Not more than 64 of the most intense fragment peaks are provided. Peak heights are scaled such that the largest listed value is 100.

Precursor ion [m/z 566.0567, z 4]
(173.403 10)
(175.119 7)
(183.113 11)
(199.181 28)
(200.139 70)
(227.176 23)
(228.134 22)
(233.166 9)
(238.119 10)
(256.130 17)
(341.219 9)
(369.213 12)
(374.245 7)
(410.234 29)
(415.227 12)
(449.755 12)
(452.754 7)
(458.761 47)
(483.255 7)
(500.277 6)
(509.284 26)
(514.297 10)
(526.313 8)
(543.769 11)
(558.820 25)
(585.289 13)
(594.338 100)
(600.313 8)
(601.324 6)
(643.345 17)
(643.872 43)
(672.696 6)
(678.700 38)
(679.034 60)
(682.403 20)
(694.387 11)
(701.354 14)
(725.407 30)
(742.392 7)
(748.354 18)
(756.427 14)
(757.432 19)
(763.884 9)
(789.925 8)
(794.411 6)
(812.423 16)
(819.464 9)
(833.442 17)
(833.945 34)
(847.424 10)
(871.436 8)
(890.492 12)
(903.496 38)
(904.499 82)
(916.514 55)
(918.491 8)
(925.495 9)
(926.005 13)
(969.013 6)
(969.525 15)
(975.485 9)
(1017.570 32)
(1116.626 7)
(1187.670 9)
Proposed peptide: NLPSALSEYVAVTPHGVTIHR
Est. probability: 99%
Molecular formula: C101H161N29O30 | Calculated mass: 2260.1964 Da | Mass error: +0.6 ppm | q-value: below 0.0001 | From protein: Bifunctional protein PyrR (pyrR, A0A0D8FSU6) | Precursor neutral mass: 2260.198 Da | Order taken from the database: N1-L2, G16-V17, T18-H20
Explained peaks:
(173.403 10) = n/a
(175.119 7) = y1
(183.113 11) = n/a
(199.181 28) = n/a
(200.139 70) = a2
(227.176 23) = n/a
(228.134 22) = b2
(233.166 9) = n/a
(238.119 10) = internal PSA-H2O
(256.130 17) = internal PSA
(341.219 9) = n/a
(369.213 12) = internal LPSA
(374.245 7) = n/a
(410.234 29) = y7++
(415.227 12) = n/a
(449.755 12) = y8-H2O++
(452.754 7) = n/a
(458.761 47) = y8++
(483.255 7) = b5
(500.277 6) = y9-H2O++
(509.284 26) = y9++
(514.297 10) = n/a
(526.313 8) = y4
(543.769 11) = n/a
(558.820 25) = y10++
(585.289 13) = internal PSALSE
(594.338 100) = y11++
(600.313 8) = n/a
(601.324 6) = n/a
(643.345 17) = n/a
(643.872 43) = y12++
(672.696 6) = n/a
(678.700 38) = y19+++
(679.034 60) = y19+++ iso1
(682.403 20) = y6
(694.387 11) = n/a
(701.354 14) = n/a
(725.407 30) = y13++
(742.392 7) = n/a
(748.354 18) = n/a
(756.427 14) = n/a
(757.432 19) = n/a
(763.884 9) = n/a
(789.925 8) = y14++
(794.411 6) = b8-H2O
(812.423 16) = b8
(819.464 9) = y7
(833.442 17) = y15++
(833.945 34) = n/a
(847.424 10) = n/a
(871.436 8) = n/a
(890.492 12) = n/a
(903.496 38) = n/a
(904.499 82) = n/a
(916.514 55) = y8
(918.491 8) = n/a
(925.495 9) = y17++
(926.005 13) = y17++ iso1
(969.013 6) = y18++
(969.525 15) = n/a
(975.485 9) = b9
(1017.570 32) = y9
(1116.626 7) = y10
(1187.670 9) = y11
Probable co-eluting peptide: ILFIEVGPNK, charge 2, m/z 565.33; its peaks: 227.18 b2; 374.25 b3; 514.30 y5; 643.35 y6; 756.43 y7; 903.50 y8

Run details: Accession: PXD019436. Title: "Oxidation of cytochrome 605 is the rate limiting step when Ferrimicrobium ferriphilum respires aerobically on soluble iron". The sample material stems from Ferrimicrobium acidiphilum DSM 19497. Sample details: strain: DSM 19497; material: cells. Protease used: trypsin. Fragment spectra were generated by HCD and measured on Orbitrap Fusion.